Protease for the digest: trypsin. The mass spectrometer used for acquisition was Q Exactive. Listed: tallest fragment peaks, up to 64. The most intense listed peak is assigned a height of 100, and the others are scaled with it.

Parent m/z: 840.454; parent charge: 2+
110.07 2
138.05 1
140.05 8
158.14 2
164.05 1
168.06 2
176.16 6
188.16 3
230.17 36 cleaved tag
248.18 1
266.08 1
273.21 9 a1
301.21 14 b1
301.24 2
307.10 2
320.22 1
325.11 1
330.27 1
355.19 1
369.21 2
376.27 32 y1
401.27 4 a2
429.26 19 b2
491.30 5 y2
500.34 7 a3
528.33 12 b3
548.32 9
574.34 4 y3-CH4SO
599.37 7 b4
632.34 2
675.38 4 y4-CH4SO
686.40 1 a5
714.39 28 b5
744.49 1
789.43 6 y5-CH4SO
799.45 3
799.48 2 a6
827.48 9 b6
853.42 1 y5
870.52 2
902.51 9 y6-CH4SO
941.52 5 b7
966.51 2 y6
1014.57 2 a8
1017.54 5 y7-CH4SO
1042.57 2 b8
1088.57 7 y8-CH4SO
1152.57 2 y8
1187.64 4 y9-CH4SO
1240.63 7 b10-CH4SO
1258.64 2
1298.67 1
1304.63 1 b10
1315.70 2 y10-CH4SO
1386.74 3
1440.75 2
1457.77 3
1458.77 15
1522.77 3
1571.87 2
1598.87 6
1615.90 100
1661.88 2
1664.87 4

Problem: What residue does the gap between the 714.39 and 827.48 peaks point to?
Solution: gap=113.09; residue=leucine or isoleucine (L/I); residue mass=113.08

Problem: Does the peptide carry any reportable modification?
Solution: Yes; a TMT 6/10/11-plex tag on the N-terminus, oxidation on M9 and a TMT 6/10/11-plex tag on K11.

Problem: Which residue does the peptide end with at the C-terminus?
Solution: K, lysine.

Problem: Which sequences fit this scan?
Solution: (tmt)-AQVADINTM(ox)DK(tmt)
P(correct): 99%

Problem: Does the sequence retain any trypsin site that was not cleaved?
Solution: None.

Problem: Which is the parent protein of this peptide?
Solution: Acid phosphatase (NEMVEDRAFT_v1g239170, A7RLP2), residues 184 to 194.